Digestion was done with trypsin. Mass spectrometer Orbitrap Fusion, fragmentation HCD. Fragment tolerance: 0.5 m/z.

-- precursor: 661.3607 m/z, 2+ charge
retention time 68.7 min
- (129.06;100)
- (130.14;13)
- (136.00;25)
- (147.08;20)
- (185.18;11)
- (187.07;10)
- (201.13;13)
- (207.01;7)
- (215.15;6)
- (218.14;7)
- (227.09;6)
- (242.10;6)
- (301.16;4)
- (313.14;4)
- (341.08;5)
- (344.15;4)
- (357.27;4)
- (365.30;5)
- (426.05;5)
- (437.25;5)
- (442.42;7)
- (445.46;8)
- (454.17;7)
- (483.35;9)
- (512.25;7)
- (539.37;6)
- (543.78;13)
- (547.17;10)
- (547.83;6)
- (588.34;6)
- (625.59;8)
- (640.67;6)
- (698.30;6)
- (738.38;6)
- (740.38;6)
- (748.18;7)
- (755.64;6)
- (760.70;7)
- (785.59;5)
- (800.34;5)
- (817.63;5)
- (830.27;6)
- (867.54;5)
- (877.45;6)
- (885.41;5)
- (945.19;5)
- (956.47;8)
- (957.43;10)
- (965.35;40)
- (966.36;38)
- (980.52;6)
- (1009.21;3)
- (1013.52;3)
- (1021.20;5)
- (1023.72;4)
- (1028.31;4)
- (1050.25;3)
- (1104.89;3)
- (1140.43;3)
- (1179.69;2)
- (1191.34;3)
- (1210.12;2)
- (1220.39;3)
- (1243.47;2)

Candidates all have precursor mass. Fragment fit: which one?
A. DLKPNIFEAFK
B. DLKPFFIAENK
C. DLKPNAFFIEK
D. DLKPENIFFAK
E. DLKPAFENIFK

The peptide is DLKPENIFFAK (D).

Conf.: high, 99%
Annotation: 129.06 = y1-H2O, 147.08 = y1, 201.13 = a2 or y2-NH3, 218.14 = y2, 313.14 = y5 2+, 357.27 = b3, 365.30 = y3, 437.25 = b4-NH3, 454.17 = b4, 483.35 = y8 2+, 512.25 = y4, 543.78 = b9-H2O 2+, 547.17 = y9 2+, 957.43 = b8, 965.35 = y8